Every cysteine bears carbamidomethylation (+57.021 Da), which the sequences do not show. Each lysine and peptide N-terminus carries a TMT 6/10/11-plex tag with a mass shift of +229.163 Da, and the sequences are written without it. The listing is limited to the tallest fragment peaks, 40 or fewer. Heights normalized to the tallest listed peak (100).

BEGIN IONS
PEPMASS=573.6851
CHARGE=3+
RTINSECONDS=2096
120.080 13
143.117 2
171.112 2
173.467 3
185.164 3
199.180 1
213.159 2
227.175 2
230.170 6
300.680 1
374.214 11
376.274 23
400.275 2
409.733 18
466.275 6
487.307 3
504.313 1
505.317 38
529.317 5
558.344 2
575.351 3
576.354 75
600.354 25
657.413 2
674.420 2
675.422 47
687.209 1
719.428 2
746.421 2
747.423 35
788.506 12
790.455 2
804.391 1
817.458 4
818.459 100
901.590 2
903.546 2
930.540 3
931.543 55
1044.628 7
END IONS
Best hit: AVEAFALLVAEK
Chance of being right: 99%
Mods: only the fixed ones; Molecular formula: C75[13C]8H137N15[15N]2O21; Calculated monoisotopic mass: 1718.0384 Da; Precursor error: -2.9 ppm; Protein's organism: Chaetomium thermophilum
Fragment ions:
| m/z | ion |
|---|---|
| 120.080 | imm. F |
| 143.117 | int VA-CO |
| 171.112 | int VA |
| 185.164 | int LV-CO |
| 199.180 | int LL-CO |
| 213.159 | int LV |
| 227.175 | int LL |
| 230.170 | cleaved tag |
| 376.274 | y1 |
| 400.275 | b2 |
| 487.307 | y2-H2O |
| 505.317 | y2 |
| 529.317 | b3 |
| 558.344 | y3-H2O |
| 576.354 | y3 |
| 600.354 | b4 |
| 657.413 | y4-H2O |
| 675.422 | y4 |
| 719.428 | a5 |
| 747.423 | b5 |
| 788.506 | y5 |
| 818.459 | b6 |
| 901.590 | y6 |
| 903.546 | a7 |
| 931.543 | b7 |
| 1044.628 | b8 |

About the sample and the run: The biological material was derived from Thermochaetoides thermophila. Sample details: strain: CGMCC 3.17990; material: mycelium; medium: CCM medium; time: 3 days growth; temperature: 30, 50 and 55 °C mixed in one TMT set; fraction: 13. The digesting enzyme was trypsin. MS/MS on Q Exactive Plus, fragmentation by HCD.